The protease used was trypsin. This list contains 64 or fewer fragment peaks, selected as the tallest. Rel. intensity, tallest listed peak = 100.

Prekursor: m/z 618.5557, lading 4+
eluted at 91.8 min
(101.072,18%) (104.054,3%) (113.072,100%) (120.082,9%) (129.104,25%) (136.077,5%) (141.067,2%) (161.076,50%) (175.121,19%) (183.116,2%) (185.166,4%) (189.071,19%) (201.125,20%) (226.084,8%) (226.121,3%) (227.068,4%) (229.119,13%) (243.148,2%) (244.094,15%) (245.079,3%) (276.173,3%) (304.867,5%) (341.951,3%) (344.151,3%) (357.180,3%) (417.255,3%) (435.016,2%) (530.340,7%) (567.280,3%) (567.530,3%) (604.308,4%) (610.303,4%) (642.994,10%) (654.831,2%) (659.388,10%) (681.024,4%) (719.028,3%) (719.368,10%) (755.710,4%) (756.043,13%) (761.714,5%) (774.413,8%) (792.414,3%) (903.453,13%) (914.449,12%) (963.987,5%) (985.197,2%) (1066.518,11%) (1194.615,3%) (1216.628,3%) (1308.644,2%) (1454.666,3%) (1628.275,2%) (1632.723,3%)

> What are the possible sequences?
GMQDLVEDFKNKYEDEINKR, 0.99

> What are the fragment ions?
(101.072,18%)[immonium Q] (104.054,3%)[immonium M] (113.072,100%)[?] (120.082,9%)[immonium F] (129.104,25%)[?] (136.077,5%)[immonium Y] (141.067,2%)[?] (161.076,50%)[a2] (175.121,19%)[y1] (183.116,2%)[?] (185.166,4%)[?] (189.071,19%)[b2] (201.125,20%)[internal DL-CO] (226.084,8%)[?] (226.121,3%)[?] (227.068,4%)[internal ED-H2O] (229.119,13%)[internal DL] (243.148,2%)[?] (244.094,15%)[internal QD] (245.079,3%)[internal ED] (276.173,3%)[internal FK] (304.867,5%)[?] (341.951,3%)[?] (344.151,3%)[?] (357.180,3%)[internal QDL] (417.255,3%)[y3] (435.016,2%)[?] (530.340,7%)[y4] (567.280,3%)[?] (567.530,3%)[?] (604.308,4%)[?] (610.303,4%)[?] (642.994,10%)[y15^3] (654.831,2%)[y10^2] (659.388,10%)[y5] (681.024,4%)[?] (719.028,3%)[y17^3] (719.368,10%)[?] (755.710,4%)[?] (756.043,13%)[?] (761.714,5%)[y18^3] (774.413,8%)[y6] (792.414,3%)[y12^2] (903.453,13%)[y7] (914.449,12%)[y14^2] (963.987,5%)[y15^2] (985.197,2%)[?] (1066.518,11%)[y8] (1194.615,3%)[y9] (1216.628,3%)[?] (1308.644,2%)[y10] (1454.666,3%)[?] (1628.275,2%)[?] (1632.723,3%)[?]

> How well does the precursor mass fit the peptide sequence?
Expected m/z 618.5522; deviation +5.6 ppm.

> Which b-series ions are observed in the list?
b2.

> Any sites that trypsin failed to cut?
After K10, K12 and K19; 3 in total.

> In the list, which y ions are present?
y1, y3, y4, y5, y6, y7, y8, y9, y10, y12, y14, y15, y17 and y18.